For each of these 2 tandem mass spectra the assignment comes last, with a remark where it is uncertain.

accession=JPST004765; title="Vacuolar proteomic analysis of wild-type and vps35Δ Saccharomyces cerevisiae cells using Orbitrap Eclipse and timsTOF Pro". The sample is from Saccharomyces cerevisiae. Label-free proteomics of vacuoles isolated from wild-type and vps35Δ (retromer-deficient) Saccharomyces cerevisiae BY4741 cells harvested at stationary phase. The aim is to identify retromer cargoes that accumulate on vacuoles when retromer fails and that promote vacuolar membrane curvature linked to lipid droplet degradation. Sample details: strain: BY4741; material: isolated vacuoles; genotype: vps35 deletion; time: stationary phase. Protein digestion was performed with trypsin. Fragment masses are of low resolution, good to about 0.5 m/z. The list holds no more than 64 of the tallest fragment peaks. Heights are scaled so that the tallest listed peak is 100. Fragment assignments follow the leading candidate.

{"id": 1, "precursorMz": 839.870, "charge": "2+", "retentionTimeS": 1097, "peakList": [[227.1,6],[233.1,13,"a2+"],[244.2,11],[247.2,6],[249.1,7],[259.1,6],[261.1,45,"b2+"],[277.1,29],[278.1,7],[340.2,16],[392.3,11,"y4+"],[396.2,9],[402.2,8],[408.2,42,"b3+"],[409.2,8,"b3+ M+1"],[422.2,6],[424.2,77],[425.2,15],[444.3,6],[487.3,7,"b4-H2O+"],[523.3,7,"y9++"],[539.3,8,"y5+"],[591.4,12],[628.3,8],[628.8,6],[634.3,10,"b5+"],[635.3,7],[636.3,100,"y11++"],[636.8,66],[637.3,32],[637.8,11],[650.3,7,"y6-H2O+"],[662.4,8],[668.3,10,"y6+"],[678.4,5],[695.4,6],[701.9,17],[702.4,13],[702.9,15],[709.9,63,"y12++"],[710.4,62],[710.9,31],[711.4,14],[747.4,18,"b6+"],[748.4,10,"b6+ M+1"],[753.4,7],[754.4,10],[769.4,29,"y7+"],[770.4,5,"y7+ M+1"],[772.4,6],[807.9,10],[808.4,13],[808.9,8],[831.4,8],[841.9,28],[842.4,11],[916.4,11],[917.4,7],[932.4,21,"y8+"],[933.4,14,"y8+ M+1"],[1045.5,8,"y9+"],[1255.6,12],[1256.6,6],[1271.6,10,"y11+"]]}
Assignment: MEFPELYTEM(ox)SGTK (99%)
Molecular formula: C73H111N15O26S2; Protein match: V-type proton ATPase catalytic subunit A (VMA1, P17255); Termini: one end was not made by the enzyme

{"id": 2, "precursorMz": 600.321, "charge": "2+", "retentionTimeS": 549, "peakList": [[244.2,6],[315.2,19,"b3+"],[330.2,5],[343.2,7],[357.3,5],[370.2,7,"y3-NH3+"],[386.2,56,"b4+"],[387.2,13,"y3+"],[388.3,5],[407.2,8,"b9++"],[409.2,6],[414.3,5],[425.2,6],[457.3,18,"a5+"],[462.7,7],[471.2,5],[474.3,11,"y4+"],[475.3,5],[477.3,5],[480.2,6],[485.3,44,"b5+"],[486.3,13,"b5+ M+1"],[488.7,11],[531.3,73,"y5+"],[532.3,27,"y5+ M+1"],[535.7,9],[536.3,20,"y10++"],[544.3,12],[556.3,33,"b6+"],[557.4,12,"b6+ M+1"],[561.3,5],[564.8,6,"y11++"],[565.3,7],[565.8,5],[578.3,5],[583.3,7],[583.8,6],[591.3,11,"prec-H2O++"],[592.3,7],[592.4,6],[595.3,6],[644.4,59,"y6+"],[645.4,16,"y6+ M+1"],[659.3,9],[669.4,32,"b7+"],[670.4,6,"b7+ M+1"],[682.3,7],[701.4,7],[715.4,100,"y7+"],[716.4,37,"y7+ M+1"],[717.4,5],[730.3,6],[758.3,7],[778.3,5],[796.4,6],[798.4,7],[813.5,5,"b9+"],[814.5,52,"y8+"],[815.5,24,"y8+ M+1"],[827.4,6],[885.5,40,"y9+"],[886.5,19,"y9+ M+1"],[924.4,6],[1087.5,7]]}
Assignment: AGK(cm)AVALGSPDR (75%)